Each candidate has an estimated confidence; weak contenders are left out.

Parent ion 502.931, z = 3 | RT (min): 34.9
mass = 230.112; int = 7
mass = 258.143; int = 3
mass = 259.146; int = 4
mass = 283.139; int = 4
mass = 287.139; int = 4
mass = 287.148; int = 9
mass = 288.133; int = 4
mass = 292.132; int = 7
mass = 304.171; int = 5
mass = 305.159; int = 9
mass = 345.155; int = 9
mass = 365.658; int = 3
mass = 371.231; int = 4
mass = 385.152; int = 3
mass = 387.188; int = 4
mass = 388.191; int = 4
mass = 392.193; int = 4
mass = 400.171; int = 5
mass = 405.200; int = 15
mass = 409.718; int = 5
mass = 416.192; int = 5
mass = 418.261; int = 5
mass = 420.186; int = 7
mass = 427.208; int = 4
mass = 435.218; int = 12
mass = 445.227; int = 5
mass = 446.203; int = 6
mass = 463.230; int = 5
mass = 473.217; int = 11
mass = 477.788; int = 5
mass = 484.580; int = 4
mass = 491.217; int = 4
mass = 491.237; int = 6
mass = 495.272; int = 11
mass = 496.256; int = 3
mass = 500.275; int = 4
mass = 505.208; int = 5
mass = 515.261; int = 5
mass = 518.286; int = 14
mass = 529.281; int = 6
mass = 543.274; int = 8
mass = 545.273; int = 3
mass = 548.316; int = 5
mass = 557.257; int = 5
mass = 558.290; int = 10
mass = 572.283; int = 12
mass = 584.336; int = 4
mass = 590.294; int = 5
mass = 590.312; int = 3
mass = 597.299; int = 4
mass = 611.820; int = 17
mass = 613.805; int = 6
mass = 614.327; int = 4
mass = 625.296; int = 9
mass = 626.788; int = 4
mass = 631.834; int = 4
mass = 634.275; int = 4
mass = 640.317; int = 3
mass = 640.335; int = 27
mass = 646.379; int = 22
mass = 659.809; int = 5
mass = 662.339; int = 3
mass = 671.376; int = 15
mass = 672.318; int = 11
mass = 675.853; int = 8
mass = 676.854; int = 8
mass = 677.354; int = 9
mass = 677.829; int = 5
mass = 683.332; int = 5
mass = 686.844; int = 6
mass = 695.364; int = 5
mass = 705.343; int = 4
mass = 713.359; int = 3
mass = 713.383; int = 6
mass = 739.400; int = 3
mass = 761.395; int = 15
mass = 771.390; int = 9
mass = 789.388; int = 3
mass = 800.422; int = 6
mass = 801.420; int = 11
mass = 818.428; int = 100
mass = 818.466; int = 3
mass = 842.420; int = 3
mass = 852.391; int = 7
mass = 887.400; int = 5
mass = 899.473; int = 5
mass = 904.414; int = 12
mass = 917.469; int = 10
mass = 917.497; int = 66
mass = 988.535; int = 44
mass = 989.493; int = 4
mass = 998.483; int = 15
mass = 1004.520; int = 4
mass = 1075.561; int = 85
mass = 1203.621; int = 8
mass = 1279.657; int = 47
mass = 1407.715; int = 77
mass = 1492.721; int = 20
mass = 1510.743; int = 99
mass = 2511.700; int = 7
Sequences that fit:
1. VGAGFSAVGDKIEEK - 99%
Mods: none
Monoisotopic mass: 1505.7726 Da
Explained intensity: 50%
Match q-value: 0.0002
Stretches of unproven order: G9-D10, E13-K15
What each peak is:
258.143  y2-H2O
292.132  int(GFS)
371.231  int(KIE)
387.188  y3-H2O
405.200  y3
409.718  y7++
500.275  y4-H2O
518.286  y4
529.281  y10-H2O++
572.283  b7-H2O
590.294  b7
611.820  y11++
640.335  y12++
646.379  y5
675.853  y13++
695.364  y14-H2O++
800.422  y7-H2O
818.428  y7
917.497  y8
988.535  y9
1075.561  y10
1279.657  y12
1407.715  y14

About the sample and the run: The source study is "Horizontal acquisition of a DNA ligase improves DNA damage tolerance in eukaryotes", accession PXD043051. Taxon: Adineta vaga. The sample was digested using trypsin. What were the spectra measured on? timsTOF Pro.